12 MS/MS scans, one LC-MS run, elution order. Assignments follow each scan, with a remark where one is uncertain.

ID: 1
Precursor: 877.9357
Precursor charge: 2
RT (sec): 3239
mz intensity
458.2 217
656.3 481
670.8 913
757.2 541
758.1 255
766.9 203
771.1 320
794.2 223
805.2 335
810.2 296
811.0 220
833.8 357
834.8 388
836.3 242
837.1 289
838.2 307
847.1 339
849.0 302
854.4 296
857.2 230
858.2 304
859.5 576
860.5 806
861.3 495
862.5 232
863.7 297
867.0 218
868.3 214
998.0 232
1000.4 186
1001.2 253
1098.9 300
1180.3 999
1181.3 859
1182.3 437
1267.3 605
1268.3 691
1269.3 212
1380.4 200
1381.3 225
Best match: VN(+0.98)C(+57.02)ISPYYTPTPLTK (probable)
Intensity explained: 31%
Fragment ions: y10 = 1180.3, y10 13C = 1181.3, y11 = 1267.3, y7 = 757.2, y6 = 656.3, y13^2 = 771.1, y7 13C = 758.1, b8 = 998.0, y4 = 458.2, y12 = 1380.4

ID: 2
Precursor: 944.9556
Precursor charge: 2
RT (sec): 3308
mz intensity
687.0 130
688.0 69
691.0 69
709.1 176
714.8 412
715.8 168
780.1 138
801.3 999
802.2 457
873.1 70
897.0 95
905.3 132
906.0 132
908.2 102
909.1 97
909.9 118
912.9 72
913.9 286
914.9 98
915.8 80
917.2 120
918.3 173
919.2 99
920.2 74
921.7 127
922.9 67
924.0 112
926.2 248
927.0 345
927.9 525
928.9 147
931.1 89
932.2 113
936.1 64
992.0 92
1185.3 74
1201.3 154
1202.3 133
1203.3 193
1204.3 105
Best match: no peptide assigned

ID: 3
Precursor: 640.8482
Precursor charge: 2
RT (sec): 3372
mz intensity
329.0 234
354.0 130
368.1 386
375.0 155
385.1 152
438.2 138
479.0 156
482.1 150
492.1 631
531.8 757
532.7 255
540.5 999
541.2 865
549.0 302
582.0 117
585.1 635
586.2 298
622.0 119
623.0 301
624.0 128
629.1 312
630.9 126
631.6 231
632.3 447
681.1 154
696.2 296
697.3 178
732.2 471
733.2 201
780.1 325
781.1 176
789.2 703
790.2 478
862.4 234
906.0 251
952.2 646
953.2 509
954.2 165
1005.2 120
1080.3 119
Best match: SLQYGFPIVEK (secure)
Intensity explained: 48%
Fragment ions: y9^2 = 540.5, y7 = 789.2, y8 = 952.2, y5 = 585.1, b4 = 492.1, y6 = 732.2, b5 = 549.0, y5 13C = 586.2, b6 = 696.2, b8 = 906.0, b3 = 329.0, precursor-H2O^2 = 631.6, y6 13C = 733.2, y3 = 375.0, b9 = 1005.2, y9 = 1080.3

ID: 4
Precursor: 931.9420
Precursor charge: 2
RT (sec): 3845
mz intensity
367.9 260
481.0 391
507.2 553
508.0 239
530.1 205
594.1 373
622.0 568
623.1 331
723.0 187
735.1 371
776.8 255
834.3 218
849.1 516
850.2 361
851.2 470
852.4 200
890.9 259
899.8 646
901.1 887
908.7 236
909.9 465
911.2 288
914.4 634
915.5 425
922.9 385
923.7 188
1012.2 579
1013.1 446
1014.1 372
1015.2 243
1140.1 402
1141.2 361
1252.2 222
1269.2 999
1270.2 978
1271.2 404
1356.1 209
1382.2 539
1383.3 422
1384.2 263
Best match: M(+15.99)YGLIEQYNLN(+0.98)GQFR (secure)
Intensity explained: 63%
Fragment ions: y10 = 1269.2, y10 13C = 1270.2, y8 = 1012.2, y5 = 622.0, y4 = 507.2, y11 = 1382.2, y7 = 849.1, b7 = 851.2, y8 13C = 1013.1, y11 13C = 1383.3, y9 = 1140.1, b4 = 481.0, precursor-H2O^2 = 922.9, b5 = 594.1, y6 = 735.1, y7 13C = 850.2, y9 13C = 1141.2, b3 = 367.9, y13^2 = 776.8, y4 13C = 508.0, y10-NH3 = 1252.2, b11 = 1356.1, b7 13C = 852.4, b6 = 723.0

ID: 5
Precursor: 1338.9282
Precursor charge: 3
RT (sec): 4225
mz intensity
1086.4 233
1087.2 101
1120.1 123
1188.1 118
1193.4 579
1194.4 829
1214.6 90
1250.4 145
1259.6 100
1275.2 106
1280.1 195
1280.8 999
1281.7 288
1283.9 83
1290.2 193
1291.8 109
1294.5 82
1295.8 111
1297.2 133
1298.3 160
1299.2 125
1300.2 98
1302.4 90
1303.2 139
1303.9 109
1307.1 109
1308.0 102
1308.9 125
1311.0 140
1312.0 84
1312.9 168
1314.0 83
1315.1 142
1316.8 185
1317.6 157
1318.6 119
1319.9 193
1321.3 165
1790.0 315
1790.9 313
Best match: SSPYPGQESLQQVIIFGDMGKDEM(+15.99)DGSNEYNNYQR isolated at M+2 (outside chance) / SSPYPGQESLQQVIIFGDM(+15.99)GKDEMDGSNEYNNYQR isolated at M+2 (outside chance)
Fragment ions, assuming the first: y20^2 = 1193.4, y31^2 = 1790.0, y21^2 = 1250.4, y19^2 = 1120.1, b12 = 1302.4

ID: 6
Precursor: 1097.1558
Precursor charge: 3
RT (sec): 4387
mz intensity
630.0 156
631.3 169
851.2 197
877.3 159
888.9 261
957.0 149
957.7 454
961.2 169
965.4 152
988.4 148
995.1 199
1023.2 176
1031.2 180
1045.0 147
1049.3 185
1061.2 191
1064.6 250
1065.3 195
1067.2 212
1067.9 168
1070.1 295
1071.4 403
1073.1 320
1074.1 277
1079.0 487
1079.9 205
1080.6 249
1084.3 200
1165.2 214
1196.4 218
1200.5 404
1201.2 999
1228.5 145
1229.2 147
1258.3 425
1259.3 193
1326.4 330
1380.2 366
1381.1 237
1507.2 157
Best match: GPNDFGWDPIFEPDGYQQTYAEMPKEEK isolated at M+1 (probable)
Intensity explained: 17%
Fragment ions: y16^2 = 957.7, y21^2 = 1258.3, y20^2 or b21^2 = 1200.5, y14^2 = 851.2, b26^2 = 1507.2, b11-H2O = 1228.5

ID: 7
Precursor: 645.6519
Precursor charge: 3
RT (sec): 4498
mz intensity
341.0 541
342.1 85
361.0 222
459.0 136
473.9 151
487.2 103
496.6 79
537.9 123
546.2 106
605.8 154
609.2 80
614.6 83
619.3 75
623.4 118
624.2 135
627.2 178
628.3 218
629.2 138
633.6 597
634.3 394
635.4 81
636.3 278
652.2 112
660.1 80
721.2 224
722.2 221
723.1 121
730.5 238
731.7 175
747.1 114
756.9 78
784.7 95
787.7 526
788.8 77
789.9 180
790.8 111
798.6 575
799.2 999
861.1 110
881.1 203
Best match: QVFTPN(+0.98)VDATNSWLWR (favoured) / Q(+0.98)VFTPNVDATNSWLWR (outside chance) / QVFTPNVDATN(+0.98)SWLWR (outside chance)
Fragment ions, assuming the first: b14^2 = 787.7, y2 = 361.0, b15^2 = 881.1, y3 = 473.9, b4-NH3 = 459.0, y10^2 = 624.2, b10^2 = 537.9, y5 = 747.1, y6 = 861.1, b9^2 = 487.2, y4 = 660.1

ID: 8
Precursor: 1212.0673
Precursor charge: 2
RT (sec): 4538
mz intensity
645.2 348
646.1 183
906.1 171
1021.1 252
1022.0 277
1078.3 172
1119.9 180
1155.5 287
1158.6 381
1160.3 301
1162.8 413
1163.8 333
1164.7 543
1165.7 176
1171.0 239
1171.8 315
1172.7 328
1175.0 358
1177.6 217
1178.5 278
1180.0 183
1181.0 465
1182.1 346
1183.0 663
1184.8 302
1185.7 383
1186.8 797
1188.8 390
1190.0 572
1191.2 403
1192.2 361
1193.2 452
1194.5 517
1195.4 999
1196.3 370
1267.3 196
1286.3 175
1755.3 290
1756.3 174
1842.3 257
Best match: EPLLESPFENFVDSSSPN(+0.98)GAASK (uncertain)
Fragment ions: y7 = 645.2, y13 = 1267.3, y7 13C = 646.1, y10 = 906.1

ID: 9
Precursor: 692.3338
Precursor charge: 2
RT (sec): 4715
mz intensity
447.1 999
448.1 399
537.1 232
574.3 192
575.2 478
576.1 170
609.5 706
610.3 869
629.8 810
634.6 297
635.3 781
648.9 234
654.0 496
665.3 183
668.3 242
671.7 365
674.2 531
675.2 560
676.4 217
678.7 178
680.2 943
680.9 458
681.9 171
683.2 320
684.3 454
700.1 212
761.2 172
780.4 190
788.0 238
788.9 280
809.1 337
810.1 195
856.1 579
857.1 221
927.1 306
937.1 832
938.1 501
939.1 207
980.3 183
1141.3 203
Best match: no peptide assigned

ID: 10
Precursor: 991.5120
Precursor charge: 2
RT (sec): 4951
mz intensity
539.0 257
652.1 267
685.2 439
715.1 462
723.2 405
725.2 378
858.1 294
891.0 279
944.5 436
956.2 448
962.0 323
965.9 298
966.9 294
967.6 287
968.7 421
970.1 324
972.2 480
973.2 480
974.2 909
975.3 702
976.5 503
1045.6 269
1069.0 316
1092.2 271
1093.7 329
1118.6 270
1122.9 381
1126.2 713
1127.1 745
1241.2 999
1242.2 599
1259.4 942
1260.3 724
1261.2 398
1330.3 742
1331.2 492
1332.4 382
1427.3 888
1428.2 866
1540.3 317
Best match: no peptide assigned

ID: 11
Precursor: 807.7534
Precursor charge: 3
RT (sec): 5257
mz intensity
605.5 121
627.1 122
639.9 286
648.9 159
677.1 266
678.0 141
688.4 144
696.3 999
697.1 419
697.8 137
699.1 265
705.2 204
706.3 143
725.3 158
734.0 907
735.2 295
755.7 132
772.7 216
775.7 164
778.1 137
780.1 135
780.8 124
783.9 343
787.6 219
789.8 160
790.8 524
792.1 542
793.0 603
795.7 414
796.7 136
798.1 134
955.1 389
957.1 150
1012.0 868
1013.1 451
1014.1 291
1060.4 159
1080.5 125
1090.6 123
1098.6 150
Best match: IQVSDAAIQLLGSLGYDPNYGAR (favoured) / IQVTDAAVQLLGSLGYDPNYGAR (outside chance)
Fragment ions, assuming the first: b14-H2O^2 = 696.3, b15^2 = 734.0, y9 = 1012.0, y7 = 792.1, y9 13C = 1013.1, y8 = 955.1, b13-H2O^2 = 639.9, y6 = 677.1, b14^2 = 705.2, b13^2 = 648.9, y6 13C = 678.0, b8 = 798.1, y21^2 = 1090.6, b12^2 = 605.5

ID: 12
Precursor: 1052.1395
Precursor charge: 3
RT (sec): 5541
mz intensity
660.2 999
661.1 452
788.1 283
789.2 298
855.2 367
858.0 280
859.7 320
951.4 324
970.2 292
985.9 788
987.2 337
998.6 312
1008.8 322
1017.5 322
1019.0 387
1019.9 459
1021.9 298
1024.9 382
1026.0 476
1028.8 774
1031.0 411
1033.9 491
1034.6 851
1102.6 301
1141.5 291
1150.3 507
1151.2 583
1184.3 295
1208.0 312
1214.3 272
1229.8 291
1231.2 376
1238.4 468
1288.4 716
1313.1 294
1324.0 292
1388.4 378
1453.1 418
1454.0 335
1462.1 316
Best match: DPTQQTAIDNFMVQELDGTQNEWGWCK (uncertain)
Fragment ions: y9 = 1151.2, y19^2 = 1150.3, b22^2 = 1238.4, b25^2 = 1453.1, b11 = 1231.2, b8 = 855.2, b15^2 = 859.7, b9 = 970.2, y19-H2O^2 = 1141.5, b22-H2O^2 or b22-NH3^2 = 1229.8, b11-NH3 = 1214.3

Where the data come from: The digesting enzyme was trypsin. Fragmented by CID. Low-resolution MS/MS; allow 0.5 m/z on fragment masses.